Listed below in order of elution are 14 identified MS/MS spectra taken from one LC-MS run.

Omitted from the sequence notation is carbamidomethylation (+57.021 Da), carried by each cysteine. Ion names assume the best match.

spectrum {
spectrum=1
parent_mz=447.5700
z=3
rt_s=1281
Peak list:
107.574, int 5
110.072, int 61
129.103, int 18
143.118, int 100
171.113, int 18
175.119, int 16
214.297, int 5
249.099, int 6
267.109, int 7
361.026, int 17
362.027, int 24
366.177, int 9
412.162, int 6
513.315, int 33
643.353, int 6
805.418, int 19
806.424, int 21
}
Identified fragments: 175.12 is y(1), 513.32 is y(4), 805.42 is y(6), 171.11 is b(2), 143.12 is a(2), 249.10 is internal-EH-18, 267.11 is internal-EH, 366.18 is internal-VEH, 110.07 is imm(H)
Top hit: AVVEHYEPLQR [90%]
PTMs: none
Share of listed intensity explained: 73%
Backbone bonds with an ion: 4 of 10
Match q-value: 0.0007

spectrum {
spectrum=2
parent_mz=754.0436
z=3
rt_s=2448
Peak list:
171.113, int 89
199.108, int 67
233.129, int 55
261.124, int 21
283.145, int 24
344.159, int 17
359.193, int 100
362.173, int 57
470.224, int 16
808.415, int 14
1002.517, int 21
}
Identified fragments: 359.19 is y(3), 1002.52 is y(9), 199.11 is b(2), 362.17 is b(3), 470.22 is y(4)-17, 344.16 is b(3)-18, 171.11 is a(2), 233.13 is internal-PY-28, 261.12 is internal-PY
Top hit: TPYFGAEIEIHGHHLAQPDK [90%]
PTMs: none
Share of listed intensity explained: 92%
Backbone bonds with an ion: 4 of 19
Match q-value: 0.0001
Source protein: Valine--tRNA ligase (valS, A0A4Y4B7A4)

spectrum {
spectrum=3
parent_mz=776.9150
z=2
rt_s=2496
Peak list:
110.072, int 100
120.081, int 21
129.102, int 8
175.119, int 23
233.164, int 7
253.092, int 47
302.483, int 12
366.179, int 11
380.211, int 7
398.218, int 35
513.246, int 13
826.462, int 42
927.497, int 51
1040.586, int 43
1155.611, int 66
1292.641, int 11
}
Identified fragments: 175.12 is y(1), 826.46 is y(8), 927.50 is y(9), 1040.59 is y(10), 1155.61 is y(11), 398.22 is b(3), 513.25 is b(4), 380.21 is b(3)-18, 233.16 is a(2), 253.09 is internal-HD, 366.18 is internal-LHD, 110.07 is imm(H), 120.08 is imm(F)
Top hit: FLHDLTGSGHSLLR [90%]
PTMs: none
Share of listed intensity explained: 94%
Backbone bonds with an ion: 5 of 13
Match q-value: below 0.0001

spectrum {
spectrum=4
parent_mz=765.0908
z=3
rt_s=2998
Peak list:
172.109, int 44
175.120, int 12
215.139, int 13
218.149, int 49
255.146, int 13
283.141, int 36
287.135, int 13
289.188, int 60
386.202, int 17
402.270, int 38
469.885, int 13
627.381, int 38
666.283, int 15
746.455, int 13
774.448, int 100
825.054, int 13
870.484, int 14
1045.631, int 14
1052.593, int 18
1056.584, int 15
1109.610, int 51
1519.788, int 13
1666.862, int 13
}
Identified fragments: 218.15 is y(2), 289.19 is y(3), 402.27 is y(4), 1052.59 is y(10), 1109.61 is y(11), 1519.79 is y(15), 1666.86 is y(16), 627.38 is b(6), 774.45 is b(7), 1056.58 is b(10), 746.46 is a(7), 283.14 is internal-PGQ, 287.14 is internal-NTA, 386.20 is internal-NTAV
Top hit: KINTAVFPGQQGGPLM[+15.9949]HVIAAK [90%]
PTMs: oxidation on M16
Share of listed intensity explained: 76%
Backbone bonds with an ion: 8 of 21
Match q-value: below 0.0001

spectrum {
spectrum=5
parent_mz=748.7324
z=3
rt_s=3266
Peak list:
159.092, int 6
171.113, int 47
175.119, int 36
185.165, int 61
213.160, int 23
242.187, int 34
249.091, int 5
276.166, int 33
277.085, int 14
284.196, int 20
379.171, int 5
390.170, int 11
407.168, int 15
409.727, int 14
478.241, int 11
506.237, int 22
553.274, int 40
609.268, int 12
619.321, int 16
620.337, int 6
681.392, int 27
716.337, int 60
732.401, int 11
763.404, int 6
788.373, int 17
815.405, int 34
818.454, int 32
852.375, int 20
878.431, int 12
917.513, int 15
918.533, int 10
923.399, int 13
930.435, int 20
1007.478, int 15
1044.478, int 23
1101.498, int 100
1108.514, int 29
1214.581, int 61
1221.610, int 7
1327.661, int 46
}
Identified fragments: 175.12 is y(1), 553.27 is y(5), 716.34 is y(6), 815.41 is y(7), 930.44 is y(8), 1044.48 is y(9), 1101.50 is y(10), 1214.58 is y(11), 1327.66 is y(12), 171.11 is b(2), 284.20 is b(3), 681.39 is b(7), 818.45 is b(8), 409.73 is b(8)^2, 917.51 is b(9), 478.24 is y(4)-18, 185.17 is internal-VL-28, 213.16 is internal-VL, 242.19 is internal-LK, 407.17 is internal-PGDH, 506.24 is internal-PGDHV, 619.32 is internal-PGDHVL
Top hit: GILKPGDHVLLGNDVYGGTYR [99%]
PTMs: none
Share of listed intensity explained: 76%
Backbone bonds with an ion: 13 of 20
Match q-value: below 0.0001

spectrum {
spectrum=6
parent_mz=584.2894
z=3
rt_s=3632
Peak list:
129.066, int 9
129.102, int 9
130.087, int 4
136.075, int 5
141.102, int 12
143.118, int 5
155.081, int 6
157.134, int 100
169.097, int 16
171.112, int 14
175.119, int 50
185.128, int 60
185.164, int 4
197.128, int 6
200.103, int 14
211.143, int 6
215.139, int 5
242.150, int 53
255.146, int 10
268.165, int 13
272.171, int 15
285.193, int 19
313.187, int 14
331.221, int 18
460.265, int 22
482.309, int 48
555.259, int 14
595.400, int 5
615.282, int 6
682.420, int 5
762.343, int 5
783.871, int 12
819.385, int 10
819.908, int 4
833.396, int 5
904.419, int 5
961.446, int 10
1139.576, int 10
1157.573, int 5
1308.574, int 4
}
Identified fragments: 175.12 is y(1), 331.22 is y(2), 460.27 is y(3), 555.26 is y(10)^2, 783.87 is y(15)^2, 819.39 is y(16)^2, 185.13 is b(2), 242.15 is b(3), 313.19 is b(4), 615.28 is y(5)-17, 833.40 is y(7)-17, 904.42 is y(8)-17, 961.45 is y(9)-17, 1308.57 is y(12)-17, 157.13 is a(2), 285.19 is a(4), 129.07 is internal-AG, 197.13 is internal-LT-18, 200.10 is internal-AGA, 215.14 is internal-LT
Top hit: LAGALTDMGAAFGDERR [98%]
PTMs: none
Share of listed intensity explained: 69%
Backbone bonds with an ion: 8 of 16
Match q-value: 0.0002

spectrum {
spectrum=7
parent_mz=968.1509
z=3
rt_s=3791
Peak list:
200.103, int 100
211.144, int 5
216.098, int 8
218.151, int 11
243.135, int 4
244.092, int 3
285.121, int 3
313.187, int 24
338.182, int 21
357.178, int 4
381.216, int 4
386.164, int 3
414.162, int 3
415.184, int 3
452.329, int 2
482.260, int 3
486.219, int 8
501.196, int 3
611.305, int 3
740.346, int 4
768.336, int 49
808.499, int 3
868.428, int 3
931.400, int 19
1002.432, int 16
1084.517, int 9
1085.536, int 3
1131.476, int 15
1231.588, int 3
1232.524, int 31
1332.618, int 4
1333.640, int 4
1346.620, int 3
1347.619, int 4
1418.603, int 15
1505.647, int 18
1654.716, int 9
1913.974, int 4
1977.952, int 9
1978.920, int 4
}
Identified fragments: 218.15 is y(2), 381.22 is y(3), 482.26 is y(4), 611.31 is y(5), 740.35 is y(6), 1084.52 is y(9), 1231.59 is y(10), 1332.62 is y(11), 200.10 is b(2), 313.19 is b(3), 244.09 is internal-GDA, 357.18 is internal-GDAL, 415.18 is internal-LEGD
Top hit: AQLEGDALKPLISSM[+15.9949]TFDTKEETYAK [90%]
PTMs: oxidation on M15
Share of listed intensity explained: 40%
Backbone bonds with an ion: 10 of 25
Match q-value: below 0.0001
Another precursor seems to contribute: ESSQSWTEAYPSMDYR/2 at m/z 968.90, with 338.18 is y(2), 768.34 is y(6), 931.40 is y(7), 1002.43 is y(8), 1131.48 is y(9), 1232.52 is y(10), 1418.60 is y(11), 1505.65 is y(12)

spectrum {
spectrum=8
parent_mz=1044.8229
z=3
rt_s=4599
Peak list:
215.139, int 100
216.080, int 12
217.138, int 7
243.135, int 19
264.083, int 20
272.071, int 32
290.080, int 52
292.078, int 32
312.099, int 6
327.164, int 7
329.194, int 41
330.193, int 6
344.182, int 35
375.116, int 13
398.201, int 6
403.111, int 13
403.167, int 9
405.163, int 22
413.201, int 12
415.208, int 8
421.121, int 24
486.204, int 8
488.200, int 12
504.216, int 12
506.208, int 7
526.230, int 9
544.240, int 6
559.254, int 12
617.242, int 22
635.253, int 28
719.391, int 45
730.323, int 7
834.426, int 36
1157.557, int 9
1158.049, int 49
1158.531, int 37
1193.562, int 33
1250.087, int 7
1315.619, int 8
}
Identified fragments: 329.19 is y(3), 719.39 is y(6), 834.43 is y(7), 1157.56 is y(21)^2, 215.14 is b(2), 344.18 is b(3), 504.22 is b(4), 635.25 is b(5), 486.20 is b(4)-18, 617.24 is b(5)-18, 730.32 is b(6)-18, 243.14 is internal-LE, 264.08 is internal-CM-28, 272.07 is internal-EC-18, 290.08 is internal-EC, 292.08 is internal-CM, 398.20 is internal-APTQ, 403.11 is internal-ECM-18, 403.17 is internal-LEC, 405.16 is internal-CMI, 421.12 is internal-ECM
Top hit: TLECMIAPTQEGGIYYTGPTDDFSRPGR [90%]
PTMs: only the fixed ones
Share of listed intensity explained: 69%
Backbone bonds with an ion: 8 of 27
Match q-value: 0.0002

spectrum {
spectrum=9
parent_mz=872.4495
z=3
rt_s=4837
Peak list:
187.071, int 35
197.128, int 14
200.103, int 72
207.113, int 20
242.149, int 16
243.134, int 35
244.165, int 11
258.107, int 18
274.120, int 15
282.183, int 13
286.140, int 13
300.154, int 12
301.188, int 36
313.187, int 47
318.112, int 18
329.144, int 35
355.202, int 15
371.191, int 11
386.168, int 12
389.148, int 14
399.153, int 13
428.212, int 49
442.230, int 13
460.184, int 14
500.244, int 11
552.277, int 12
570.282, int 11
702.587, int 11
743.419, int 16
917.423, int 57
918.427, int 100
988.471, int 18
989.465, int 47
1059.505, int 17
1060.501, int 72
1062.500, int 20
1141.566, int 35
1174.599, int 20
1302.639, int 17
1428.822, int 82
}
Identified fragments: 244.17 is y(2), 301.19 is y(3), 1428.82 is y(13), 274.12 is b(3), 389.15 is b(4), 460.18 is b(5)
Top hit: AAMDAVAEGEIEPGTVIVIRYEGPK [90%]
PTMs: none
Share of listed intensity explained: 16%
Backbone bonds with an ion: 6 of 24
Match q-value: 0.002
Source protein: Dihydroxy-acid dehydratase (ilvD, A0ACD4B1S8)
Another precursor seems to contribute: AQLEQIAAPGSEWWR/2 at m/z 871.44, with 200.10 is b(2), 313.19 is b(3), 442.23 is b(4), 917.42 is y(7), 1059.51 is y(9)

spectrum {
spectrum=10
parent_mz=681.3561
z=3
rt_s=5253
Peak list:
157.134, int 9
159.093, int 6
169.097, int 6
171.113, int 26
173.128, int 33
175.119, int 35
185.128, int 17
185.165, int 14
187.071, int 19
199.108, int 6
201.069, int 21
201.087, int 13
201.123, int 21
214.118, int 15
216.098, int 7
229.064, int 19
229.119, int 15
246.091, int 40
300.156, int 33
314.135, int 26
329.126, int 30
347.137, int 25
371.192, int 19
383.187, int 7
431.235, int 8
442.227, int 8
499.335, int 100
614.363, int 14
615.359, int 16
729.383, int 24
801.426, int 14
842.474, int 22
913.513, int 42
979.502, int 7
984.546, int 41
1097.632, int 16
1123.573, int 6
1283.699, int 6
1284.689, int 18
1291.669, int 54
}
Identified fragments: 175.12 is y(1), 499.34 is y(4), 614.36 is y(5), 729.38 is y(6), 842.47 is y(7), 913.51 is y(8), 984.55 is y(9), 1097.63 is y(10), 1283.70 is y(12), 246.09 is b(2), 347.14 is b(3), 229.06 is b(2)-17, 329.13 is b(3)-18, 157.13 is internal-AL-28, 171.11 is internal-LG, 173.13 is internal-TV-28, 185.13 is internal-AL, 187.07 is internal-GE, 201.09 is internal-EA, 201.12 is internal-TV, 216.10 is internal-NT, 229.12 is internal-VE, 300.16 is internal-VEA, 371.19 is internal-EALG
Top hit: MNTVEALGELAALDDPKVR [99%]
PTMs: none
Share of listed intensity explained: 73%
Backbone bonds with an ion: 11 of 18
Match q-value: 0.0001

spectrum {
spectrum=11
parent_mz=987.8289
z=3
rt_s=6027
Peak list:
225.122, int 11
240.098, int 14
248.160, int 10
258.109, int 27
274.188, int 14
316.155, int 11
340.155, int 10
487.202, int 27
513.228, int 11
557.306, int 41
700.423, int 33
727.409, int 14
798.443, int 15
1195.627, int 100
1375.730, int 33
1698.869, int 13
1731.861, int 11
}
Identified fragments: 274.19 is y(2), 557.31 is y(5), 727.41 is y(7), 798.44 is y(8), 1195.63 is y(11), 1698.87 is y(16), 316.16 is b(3), 240.10 is internal-EQ-18, 258.11 is internal-EQ
Top hit: SVEQTATYLAAQGFDALPYHAGLPGEVR [90%]
PTMs: none
Share of listed intensity explained: 63%
Backbone bonds with an ion: 7 of 27
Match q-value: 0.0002

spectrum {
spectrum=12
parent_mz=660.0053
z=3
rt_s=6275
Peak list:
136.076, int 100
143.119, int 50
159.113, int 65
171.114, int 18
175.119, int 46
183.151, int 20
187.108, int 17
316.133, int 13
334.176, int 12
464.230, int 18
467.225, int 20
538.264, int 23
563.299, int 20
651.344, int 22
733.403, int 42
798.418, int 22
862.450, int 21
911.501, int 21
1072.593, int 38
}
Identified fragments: 175.12 is y(1), 464.23 is y(4), 563.30 is y(5), 733.40 is y(7), 862.45 is y(8), 1072.59 is y(10), 187.11 is b(2), 159.11 is a(2), 143.12 is internal-GL-28, 171.11 is internal-GL
Top hit: SVETSMGLTPLEGLVMGTR [90%]
PTMs: none
Share of listed intensity explained: 57%
Backbone bonds with an ion: 7 of 18
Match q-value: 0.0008

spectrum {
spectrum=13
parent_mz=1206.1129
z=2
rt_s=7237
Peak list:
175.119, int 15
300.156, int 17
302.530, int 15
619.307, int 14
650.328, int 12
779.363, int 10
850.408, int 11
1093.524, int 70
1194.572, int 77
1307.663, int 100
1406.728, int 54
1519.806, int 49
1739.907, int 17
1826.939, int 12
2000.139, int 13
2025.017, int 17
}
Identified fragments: 175.12 is y(1), 650.33 is y(6), 779.36 is y(7), 850.41 is y(8), 1093.52 is y(11), 1194.57 is y(12), 1307.66 is y(13), 1406.73 is y(14), 1519.81 is y(15), 1739.91 is y(17), 1826.94 is y(18), 2025.02 is y(20), 300.16 is b(3), 619.31 is internal-PTSGYL
Top hit: DALSPTSGYLVLTGSVAEAAEGFR [99%]
PTMs: none
Share of listed intensity explained: 95%
Backbone bonds with an ion: 13 of 23
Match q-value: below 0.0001

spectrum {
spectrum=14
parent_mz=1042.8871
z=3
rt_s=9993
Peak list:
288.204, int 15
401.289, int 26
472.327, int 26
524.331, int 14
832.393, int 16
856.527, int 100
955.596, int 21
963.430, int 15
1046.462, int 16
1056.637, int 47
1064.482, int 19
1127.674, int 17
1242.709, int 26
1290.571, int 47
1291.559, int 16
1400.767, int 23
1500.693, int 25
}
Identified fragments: 288.20 is y(2), 401.29 is y(3), 472.33 is y(4), 856.53 is y(8), 955.60 is y(9), 1056.64 is y(10), 1127.67 is y(11), 1242.71 is y(12), 1400.77 is y(14), 832.39 is b(9), 963.43 is b(10), 1064.48 is b(11), 1290.57 is b(13), 1500.69 is b(15), 1046.46 is b(11)-18
Top hit: YGPDTAGGLMTPEPIILSADATVAEALALIR [90%]
PTMs: none
Share of listed intensity explained: 94%
Backbone bonds with an ion: 14 of 30
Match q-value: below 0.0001

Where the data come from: The sample was obtained from Microbacterium sp. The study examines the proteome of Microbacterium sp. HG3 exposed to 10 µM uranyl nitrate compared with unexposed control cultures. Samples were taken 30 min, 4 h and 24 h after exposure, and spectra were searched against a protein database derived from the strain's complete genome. Sample conditions: strain: HG3. Proteolysis: trypsin. Run on Q Exactive HF.